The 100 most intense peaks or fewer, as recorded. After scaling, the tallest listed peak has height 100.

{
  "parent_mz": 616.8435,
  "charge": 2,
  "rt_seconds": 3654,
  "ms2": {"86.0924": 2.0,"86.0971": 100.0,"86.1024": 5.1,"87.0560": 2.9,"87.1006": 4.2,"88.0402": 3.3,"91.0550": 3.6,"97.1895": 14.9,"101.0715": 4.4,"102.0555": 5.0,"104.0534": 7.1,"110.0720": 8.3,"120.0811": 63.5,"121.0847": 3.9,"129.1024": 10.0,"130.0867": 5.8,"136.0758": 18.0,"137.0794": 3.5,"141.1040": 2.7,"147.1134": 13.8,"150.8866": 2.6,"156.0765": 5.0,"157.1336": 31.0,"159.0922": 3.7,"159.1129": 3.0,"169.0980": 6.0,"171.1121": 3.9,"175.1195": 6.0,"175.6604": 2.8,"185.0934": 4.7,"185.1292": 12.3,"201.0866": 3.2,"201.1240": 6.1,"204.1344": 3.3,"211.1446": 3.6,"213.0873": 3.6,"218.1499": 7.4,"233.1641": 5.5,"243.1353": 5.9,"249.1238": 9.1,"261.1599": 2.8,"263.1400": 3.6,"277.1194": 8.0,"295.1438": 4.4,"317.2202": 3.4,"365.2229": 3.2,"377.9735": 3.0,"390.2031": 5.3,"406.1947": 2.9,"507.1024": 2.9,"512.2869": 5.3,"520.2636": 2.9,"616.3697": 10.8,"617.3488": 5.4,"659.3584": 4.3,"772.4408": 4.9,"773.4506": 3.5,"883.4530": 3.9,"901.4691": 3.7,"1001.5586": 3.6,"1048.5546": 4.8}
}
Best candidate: ALFELFFFAK [0.99]
Modifications: none
Elemental formula: C65H89N11O13
Theoretical neutral mass: 1231.6641 Da
Precursor error: +6.7 ppm
Backbone bonds with an ion: 7 of 9
Neutral mass: 1231.672 Da
Order taken from the database: A1-L2, F3-E4
Peak identities: immonium L/I (86.0971), immonium L/I M+1 (87.1006), immonium E (102.0555), immonium F (120.0811), immonium F M+1 (121.0847), y1-18 (129.1024), y1-17 (130.0867), y1 (147.1134), a2 (157.1336), b2 (185.1292), y2-17 (201.1240), y2 (218.1499), internal LF-28 (233.1641), internal EL (243.1353), internal FE-28 (249.1238), internal LF (261.1599), internal FE (277.1194), internal FF (295.1438), y3 (365.2229), internal LFE (390.2031), y4 (512.2869), y5 (659.3584), y6 (772.4408), y6 M+1 (773.4506), y8 (1048.5546)

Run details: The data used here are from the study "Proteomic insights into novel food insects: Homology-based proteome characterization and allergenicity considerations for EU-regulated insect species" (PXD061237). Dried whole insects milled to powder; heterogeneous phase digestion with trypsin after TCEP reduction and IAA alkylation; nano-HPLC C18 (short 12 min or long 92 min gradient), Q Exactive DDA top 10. Enzyme: trypsin. Measured on Q Exactive HF.